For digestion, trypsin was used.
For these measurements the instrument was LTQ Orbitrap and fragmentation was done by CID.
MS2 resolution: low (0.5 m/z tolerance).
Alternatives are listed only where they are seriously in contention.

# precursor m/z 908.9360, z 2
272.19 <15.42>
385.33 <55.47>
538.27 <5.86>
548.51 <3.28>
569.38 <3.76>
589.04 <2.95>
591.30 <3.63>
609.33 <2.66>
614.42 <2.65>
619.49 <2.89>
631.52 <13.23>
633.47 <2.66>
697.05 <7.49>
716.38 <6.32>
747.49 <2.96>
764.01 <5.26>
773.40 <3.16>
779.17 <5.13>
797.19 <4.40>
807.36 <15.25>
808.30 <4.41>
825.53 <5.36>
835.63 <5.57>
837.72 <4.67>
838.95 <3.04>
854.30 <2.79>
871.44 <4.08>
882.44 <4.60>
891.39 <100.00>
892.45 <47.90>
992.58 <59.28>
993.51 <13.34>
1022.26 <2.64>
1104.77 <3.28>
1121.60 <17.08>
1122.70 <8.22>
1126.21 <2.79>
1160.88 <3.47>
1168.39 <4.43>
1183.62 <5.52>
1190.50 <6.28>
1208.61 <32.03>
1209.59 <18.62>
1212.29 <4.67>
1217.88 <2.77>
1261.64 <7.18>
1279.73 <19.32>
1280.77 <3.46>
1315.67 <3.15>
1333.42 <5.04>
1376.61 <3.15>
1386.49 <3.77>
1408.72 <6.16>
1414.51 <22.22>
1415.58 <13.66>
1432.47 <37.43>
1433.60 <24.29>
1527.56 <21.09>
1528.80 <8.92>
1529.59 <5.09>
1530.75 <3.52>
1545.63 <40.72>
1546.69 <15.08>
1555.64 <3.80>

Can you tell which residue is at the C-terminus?
R (arginine).

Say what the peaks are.
272.19: y_2 | 385.33: y_3 | 631.52: y_5 | 891.39: y_7 | 992.58: y_8 | 1121.60: y_9 | 1208.61: y_10 | 1279.73: y_11 | 1408.72: y_12 | 1555.64: y_13 | 538.27: b_4 | 609.33: b_5 | 1333.42: b_11 | 1432.47: b_12 | 1545.63: b_13 | 614.42: y_5-NH3 | 1190.50: y_10-H2O | 1261.64: y_11-H2O | 591.30: b_5-H2O | 807.36: b_7-H2O | 1168.39: b_10-H2O | 1315.67: b_11-H2O | 1414.51: b_12-H2O | 1527.56: b_13-H2O | 808.30: b_7-H2O isotope | 892.45: y_7 isotope | 993.51: y_8 isotope | 1122.70: y_9 isotope | 1209.59: y_10 isotope | 1280.77: y_11 isotope | 1415.58: b_12-H2O isotope | 1433.60: b_12 isotope | 1546.69: b_13 isotope

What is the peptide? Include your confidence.
C(cam)TFEASETPYFVIPR (99%)

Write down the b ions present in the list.
b4, b5, b11, b12 and b13.

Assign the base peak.
m/z 891.39 is assigned as y_7, that is, the last 7 residues (PYFVIPR), charge 1+.

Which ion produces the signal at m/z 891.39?
m/z 891.39 is y_7: the last 7 residues (PYFVIPR), charge 1+.

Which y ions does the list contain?
y2, y3, y5, y7, y8, y9, y10, y11, y12 and y13.